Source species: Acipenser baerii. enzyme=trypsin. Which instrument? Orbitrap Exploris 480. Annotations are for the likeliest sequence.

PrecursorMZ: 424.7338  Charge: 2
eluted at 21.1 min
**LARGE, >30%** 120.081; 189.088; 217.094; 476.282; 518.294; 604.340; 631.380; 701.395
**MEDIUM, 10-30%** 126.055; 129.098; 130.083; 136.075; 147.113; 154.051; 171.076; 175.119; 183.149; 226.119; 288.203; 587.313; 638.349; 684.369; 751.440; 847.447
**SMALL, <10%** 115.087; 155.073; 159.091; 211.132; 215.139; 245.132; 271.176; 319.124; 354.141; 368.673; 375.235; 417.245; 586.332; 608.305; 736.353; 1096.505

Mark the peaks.
175.119 [y1 +R] | 375.235 [y3 +LS] | 476.282 [y4 +T] | 604.340 [y5 +Q] | 701.395 [y6 +P] | 587.313 [b5] | 586.332 [y5-H2O] | 684.369 [y6-NH3] | 120.081 [imm. F]

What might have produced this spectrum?
FPQTLSR
Confidence: 0.99
Could also be: none

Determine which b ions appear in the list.
b5.